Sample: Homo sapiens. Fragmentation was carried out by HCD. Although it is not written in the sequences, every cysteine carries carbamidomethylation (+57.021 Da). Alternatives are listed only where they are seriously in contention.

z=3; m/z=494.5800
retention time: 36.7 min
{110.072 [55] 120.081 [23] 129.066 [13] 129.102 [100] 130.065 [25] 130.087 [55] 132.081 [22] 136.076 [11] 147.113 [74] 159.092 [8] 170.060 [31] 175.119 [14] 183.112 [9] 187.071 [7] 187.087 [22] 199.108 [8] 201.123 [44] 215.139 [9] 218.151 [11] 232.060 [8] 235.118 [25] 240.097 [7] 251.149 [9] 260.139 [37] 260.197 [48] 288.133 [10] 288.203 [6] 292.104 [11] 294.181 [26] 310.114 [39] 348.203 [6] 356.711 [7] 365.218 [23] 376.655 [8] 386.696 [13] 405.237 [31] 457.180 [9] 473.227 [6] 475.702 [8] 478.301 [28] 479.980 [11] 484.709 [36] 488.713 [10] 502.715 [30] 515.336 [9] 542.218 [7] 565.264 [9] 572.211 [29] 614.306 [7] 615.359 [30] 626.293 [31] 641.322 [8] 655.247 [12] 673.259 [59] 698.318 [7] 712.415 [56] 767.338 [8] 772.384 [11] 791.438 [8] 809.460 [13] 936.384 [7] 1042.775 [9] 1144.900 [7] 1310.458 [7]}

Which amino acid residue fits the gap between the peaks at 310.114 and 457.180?
The gap comes to 147.066. The residue that fits is phenylalanine (F), residue mass 147.068.

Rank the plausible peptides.
DGHFDTPPHLFAK
Confidence: very strong
Could also be: -

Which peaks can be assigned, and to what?
110.072: immonium H, 120.081: immonium F, 129.102: y1-18, 130.087: y1-17, 147.113: y1, 183.112: y3^2, 199.108: internal-TP, 201.123: y2-17, 218.151: y2, 235.118: internal-PH, 251.149: internal-HL, 292.104: b3-18, 310.114: b3, 348.203: internal-PHL, 356.711: y6^2, 365.218: y3, 376.655: b7-18^2, 405.237: y7^2, 457.180: b4, 478.301: y4, 502.715: b9^2, 572.211: b5, 615.359: y5, 655.247: b6-18, 673.259: b6, 712.415: y6, 809.460: y7

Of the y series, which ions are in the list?
y1, y2, y3, y4, y5, y6 and y7.

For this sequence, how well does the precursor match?
The computed m/z is 494.5772; the error is therefore +5.6 ppm.

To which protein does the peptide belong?
MBT domain-containing protein 1 (MBTD1, Q05BQ5), residues 361 to 373.

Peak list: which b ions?
b3, b4, b5, b6 and b9.